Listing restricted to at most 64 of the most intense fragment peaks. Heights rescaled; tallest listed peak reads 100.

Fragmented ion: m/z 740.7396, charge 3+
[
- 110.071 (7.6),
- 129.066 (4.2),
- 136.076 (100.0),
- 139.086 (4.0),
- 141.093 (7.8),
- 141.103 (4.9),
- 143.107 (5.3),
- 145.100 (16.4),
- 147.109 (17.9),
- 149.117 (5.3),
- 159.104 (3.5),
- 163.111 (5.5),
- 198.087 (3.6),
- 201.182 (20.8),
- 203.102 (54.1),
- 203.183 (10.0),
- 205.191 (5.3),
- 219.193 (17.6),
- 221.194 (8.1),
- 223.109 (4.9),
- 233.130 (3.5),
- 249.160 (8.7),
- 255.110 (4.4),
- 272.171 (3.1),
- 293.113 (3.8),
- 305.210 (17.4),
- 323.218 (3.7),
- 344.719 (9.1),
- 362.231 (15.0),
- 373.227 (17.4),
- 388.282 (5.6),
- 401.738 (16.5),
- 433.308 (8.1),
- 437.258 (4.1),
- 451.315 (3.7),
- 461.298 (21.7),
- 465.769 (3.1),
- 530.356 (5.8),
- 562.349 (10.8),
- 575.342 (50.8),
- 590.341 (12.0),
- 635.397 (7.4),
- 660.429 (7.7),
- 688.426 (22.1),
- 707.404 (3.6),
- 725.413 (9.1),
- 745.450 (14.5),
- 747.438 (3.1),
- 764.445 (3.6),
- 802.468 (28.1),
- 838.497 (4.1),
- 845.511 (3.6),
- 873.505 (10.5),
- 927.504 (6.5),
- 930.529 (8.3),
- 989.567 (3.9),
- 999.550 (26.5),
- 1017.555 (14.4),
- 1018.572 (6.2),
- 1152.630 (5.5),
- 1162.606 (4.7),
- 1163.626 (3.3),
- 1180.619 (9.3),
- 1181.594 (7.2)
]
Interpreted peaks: 203.102 y2 | 635.397 y3 | 764.445 y4 | 927.504 y5 | 362.231 b1 | 461.298 b2 | 575.342 b3 | 688.426 b4 | 745.450 b5 | 802.468 b6 | 873.505 b7 | 930.529 b8 | 1017.555 b9 | 1180.619 b10 | 999.550 b9-H2O | 1162.606 b10-H2O | 433.308 a2 | 660.429 a4 | 845.511 a7 | 989.567 a9 | 1152.630 a10 | 129.066 int. GA | 293.113 int. YE | 530.356 int. K[iTRAQ8plex]P | 562.349 int. EK[iTRAQ8plex] | 707.404 int. YEK[iTRAQ8plex]-H2O | 725.413 int. YEK[iTRAQ8plex] | 838.497 int. IYEK[iTRAQ8plex] | 136.076 Y immonium | 305.210 tag ion
Assignment: [iTRAQ8plex]-GVNIGGAGSYIYEK[iTRAQ8plex]PS - 99%
Elemental formula: C86[13C]14H158N24[15N]2O30
Error: -3.5 ppm
Backbone bonds with an ion: 14 of 15
Observed mass: 2219.197 Da
Order not fixed by the main ion series: P15-S16

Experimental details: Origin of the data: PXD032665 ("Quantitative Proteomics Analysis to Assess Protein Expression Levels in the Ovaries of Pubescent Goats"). The sample derives from Capra hircus. The sample: strain: Anhui white goat; material: ovary; itraq mix: prepubertal and pubertal ovaries. Enzyme: trypsin. Instrument = Q Exactive HF.